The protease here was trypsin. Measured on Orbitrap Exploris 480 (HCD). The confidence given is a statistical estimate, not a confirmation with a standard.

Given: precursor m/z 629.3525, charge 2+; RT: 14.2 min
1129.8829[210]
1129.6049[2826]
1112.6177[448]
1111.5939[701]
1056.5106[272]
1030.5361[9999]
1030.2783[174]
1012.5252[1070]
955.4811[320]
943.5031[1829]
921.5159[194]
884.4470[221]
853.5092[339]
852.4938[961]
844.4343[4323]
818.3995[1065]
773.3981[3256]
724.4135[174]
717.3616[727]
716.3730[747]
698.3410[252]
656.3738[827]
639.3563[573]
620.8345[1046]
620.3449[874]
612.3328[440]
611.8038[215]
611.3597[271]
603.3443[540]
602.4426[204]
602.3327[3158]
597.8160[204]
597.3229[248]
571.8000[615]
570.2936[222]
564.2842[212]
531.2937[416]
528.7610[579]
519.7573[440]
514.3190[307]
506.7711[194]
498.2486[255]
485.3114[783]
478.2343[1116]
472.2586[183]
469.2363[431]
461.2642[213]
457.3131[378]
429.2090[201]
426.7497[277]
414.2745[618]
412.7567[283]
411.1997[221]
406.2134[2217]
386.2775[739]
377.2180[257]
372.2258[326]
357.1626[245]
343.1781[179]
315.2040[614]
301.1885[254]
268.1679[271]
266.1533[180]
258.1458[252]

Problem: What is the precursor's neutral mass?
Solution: 1256.690 Da, which is the difference m/z − 1.00728 multiplied by 2.

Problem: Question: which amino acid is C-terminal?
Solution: K (lysine).

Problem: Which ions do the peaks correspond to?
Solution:
y3 +C[+57.0215]VK	406.2134
y5 +PV	602.3327
y6 +N	716.3730
y7 +G	773.3981
y8 +A	844.4343
y9 +V	943.5031
y9²⁺	472.2586
y10 +S	1030.5361
y11 +V	1129.6049
b3 +KVS	315.2040
b4 +V	414.2745
b5 +A	485.3114
b7 +GN	656.3738
b8²⁺ +P	377.2180
b9 +V	852.4938
b9²⁺	426.7497
b10 +C[+57.0215]	1012.5252
b10²⁺	506.7711
b11 +V	1111.5939
b10-NH3²⁺	498.2486
a4	386.2775
a5	457.3131
parent-H2O²⁺	620.3449
parent-NH3²⁺	620.8345
internal SVA	258.1458
internal PVC[+57.0215]	357.1626

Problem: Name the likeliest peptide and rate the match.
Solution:
1. KVSVAGNPVC[+57.0215]VK | 0.99

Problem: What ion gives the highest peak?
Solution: The ion y10 accounts for m/z 1030.5361: the last 10 residues (SVAGNPVCVK), charge 1+.

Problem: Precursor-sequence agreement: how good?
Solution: Error -0.5 ppm vs. calculated m/z 629.3528.

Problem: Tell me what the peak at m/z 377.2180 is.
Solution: Ion: b8²⁺. m/z: 377.2180. Corresponds to the first 8 residues (KVSVAGNP), charge 2+.

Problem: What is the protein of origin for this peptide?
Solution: Uncharacterized protein (MXAN_7133, Q1CWH7), residues 70 to 81.